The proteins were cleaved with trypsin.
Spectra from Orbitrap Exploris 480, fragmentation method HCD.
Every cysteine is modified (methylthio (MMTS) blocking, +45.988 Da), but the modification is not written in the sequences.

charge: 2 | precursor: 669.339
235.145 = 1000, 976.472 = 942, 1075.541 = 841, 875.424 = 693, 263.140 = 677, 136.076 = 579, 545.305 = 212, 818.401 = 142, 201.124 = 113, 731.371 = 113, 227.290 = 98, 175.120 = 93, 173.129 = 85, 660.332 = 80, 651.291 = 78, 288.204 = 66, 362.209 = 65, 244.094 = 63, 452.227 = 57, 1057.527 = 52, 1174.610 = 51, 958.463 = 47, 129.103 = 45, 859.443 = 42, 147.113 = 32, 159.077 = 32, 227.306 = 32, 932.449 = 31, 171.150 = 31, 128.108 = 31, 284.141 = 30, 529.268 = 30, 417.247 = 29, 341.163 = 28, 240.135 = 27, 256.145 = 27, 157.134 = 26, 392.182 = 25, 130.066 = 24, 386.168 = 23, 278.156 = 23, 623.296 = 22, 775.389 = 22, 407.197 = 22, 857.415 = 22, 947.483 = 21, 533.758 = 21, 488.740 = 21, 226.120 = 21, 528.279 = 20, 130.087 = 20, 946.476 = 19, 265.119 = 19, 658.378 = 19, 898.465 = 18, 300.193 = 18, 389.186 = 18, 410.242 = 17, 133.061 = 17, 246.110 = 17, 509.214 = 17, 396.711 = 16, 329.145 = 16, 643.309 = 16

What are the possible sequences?
YVVTGSADQELR - 0.99

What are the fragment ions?
Imm-Y at 136.076; internal TG at 159.077; internal VT-CO at 173.129; y1+ at 175.120; internal VT at 201.124; a2+ at 235.145; internal DQ at 244.094; internal TGS at 246.110; b2+ at 263.140; y2+ at 288.204; internal VVT at 300.193; b3+ at 362.209; y3+ at 417.247; y9++ at 488.740; y4-NH3+ at 528.279; y10-H2O++ at 529.268; y4+ at 545.305; y5-NH3+ at 643.309; y5+ at 660.332; y6+ at 731.371; y7+ at 818.401; y8-H2O+ at 857.415; y8+ at 875.424; y9-H2O+ at 958.463; y9+ at 976.472; y10-H2O+ at 1057.527; y10+ at 1075.541; y11+ at 1174.610

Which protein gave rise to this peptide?
Small-subunit processome Utp12 domain-containing protein (At3g21540, A0A654FBA3), residues 204 to 215 (not unique: other genes encoding it, 2).

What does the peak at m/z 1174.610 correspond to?
m/z 1174.610 is y11+: the last 11 residues (VVTGSADQELR), charge 1+.

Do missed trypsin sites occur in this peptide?
Missed cleavages: none.

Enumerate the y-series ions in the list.
y1, y2, y3, y4, y5, y6, y7, y8, y9, y10 and y11.